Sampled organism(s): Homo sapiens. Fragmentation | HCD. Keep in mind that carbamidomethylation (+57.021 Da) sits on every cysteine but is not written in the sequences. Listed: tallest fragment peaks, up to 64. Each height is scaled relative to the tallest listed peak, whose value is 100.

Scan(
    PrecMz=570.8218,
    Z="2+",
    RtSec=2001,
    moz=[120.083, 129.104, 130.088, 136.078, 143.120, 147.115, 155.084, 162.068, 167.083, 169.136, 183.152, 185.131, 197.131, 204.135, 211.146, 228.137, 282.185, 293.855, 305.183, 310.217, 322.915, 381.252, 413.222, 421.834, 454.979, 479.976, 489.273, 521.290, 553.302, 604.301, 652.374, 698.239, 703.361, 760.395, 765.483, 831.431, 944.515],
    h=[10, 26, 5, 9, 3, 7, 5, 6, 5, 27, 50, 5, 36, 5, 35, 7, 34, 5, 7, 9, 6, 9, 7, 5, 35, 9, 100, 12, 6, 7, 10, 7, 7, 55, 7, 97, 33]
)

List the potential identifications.
VPLAGVDPSTGK (near certain, 99%)

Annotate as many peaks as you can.
y1-H2O: 129.10
y1-NH3: 130.09
y1: 147.12
a2: 169.14
internal PL-CO: 183.15
internal LA: 185.13
b2: 197.13
y2: 204.14
internal PL: 211.15
internal AGV: 228.14
internal PLA: 282.19
y3: 305.18
b3: 310.22
b4: 381.25
y5: 489.27
y11^2: 521.29
internal PLAGVD: 553.30
y6: 604.30
b7: 652.37
y8: 760.40
y9: 831.43
y10: 944.52

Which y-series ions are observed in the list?
y1, y2, y3, y5, y6, y8, y9, y10 and y11.

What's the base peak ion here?
m/z 489.273 is due to y5, that is, the last 5 residues (PSTGK), charge 1+.